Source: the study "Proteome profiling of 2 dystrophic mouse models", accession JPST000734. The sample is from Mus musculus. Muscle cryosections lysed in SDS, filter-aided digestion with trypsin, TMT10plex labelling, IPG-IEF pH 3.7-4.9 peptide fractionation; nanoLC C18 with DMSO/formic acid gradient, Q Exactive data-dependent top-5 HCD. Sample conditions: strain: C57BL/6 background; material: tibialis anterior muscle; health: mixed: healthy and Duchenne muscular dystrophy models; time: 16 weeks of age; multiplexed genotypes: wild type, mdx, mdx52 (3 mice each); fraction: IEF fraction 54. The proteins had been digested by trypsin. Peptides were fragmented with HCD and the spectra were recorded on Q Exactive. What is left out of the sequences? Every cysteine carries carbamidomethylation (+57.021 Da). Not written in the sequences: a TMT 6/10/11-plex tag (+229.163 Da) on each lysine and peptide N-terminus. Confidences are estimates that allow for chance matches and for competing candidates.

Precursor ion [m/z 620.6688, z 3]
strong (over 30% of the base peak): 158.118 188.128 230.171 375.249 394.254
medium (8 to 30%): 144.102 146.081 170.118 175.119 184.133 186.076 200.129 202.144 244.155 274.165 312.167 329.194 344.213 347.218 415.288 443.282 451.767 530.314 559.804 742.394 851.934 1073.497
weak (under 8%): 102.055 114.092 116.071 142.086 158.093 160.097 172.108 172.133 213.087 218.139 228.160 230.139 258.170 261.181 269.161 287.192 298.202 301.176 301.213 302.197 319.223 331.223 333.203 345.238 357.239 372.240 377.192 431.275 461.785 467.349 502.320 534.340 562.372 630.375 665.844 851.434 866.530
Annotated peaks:
175.12  y1 +R
329.19  y3 +PG
394.25  y5++ +KT
451.77  y6++ +D
559.80  y8++ +SE
665.84  y10++ +PD
287.19  b1 +G
344.21  b2 +G
443.28  b3 +V
530.31  b4 +S
742.39  b6 +PD
1073.50  b9 +SED
158.09  y1-NH3
312.17  y3-NH3
415.29  a3
502.32  a4
102.06  immonium E
230.17  intact tag
What it could be:
- GGVSPDSEDKTPGR, 0.99
Molecular formula: C72[13C]8H132N20[15N]2O28
Calculated monoisotopic mass: 1858.9790 Da
Mass error: +3.0 ppm
Share of listed intensity explained: 34%
Cleavages seen: 9 of 13
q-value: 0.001
Source protein: WW domain binding protein 1-like (Wbp1l, Q8BGW2)
Protein's organism: Mus musculus